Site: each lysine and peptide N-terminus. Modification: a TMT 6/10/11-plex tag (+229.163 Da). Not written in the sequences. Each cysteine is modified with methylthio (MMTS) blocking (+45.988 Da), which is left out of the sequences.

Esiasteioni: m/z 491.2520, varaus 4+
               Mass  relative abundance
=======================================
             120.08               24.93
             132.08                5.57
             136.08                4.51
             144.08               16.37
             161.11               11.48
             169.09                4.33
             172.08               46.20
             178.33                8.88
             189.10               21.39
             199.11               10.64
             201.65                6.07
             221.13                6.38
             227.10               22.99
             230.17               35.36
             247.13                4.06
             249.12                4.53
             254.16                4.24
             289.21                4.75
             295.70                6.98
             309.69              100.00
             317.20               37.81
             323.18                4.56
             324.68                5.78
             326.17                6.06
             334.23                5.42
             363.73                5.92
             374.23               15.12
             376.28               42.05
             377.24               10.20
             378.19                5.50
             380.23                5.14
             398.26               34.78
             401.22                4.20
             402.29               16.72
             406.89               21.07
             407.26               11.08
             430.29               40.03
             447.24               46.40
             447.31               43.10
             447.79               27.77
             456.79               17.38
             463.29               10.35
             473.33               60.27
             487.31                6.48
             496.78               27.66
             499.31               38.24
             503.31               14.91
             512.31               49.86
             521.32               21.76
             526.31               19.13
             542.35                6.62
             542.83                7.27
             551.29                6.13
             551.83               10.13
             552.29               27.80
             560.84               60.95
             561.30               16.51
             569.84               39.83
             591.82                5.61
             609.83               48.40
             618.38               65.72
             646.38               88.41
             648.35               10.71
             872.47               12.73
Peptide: SIS(ph)FPEVPRS(ph)PK (0.99)
Mods: phosphorylation on S3 and phosphorylation on S10
Matched intensity: 58%
Protein match: Supervillin (Svil, Q8K4L3)
Observed mass: 1960.979 Da
Fragment assignments: 120.08 imm. F; 199.11 internal-PE-CO; 227.10 internal-PE; 230.17 intact tag; 254.16 internal-PR; 289.21 a1; 317.20 b1; 326.17 internal-PEV; 376.28 y1; 398.26 y5-H3PO4²⁺; 402.29 a2; 406.89 y8³⁺; 430.29 b2; 447.24 y5²⁺; 447.79 y6-H3PO4²⁺; 473.33 y2; 496.78 y6²⁺; 499.31 b3-H3PO4; 512.31 y7-H3PO4²⁺; 542.35 y3-H3PO4; 552.29 y7-H2O²⁺; 560.84 y8-H3PO4²⁺; 561.30 y7²⁺; 609.83 y8²⁺; 646.38 b4-H3PO4; 872.47 b6-H3PO4

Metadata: Material from Mus musculus was analysed. Proteolysis: trypsin. MS/MS acquired on Orbitrap Fusion Lumos.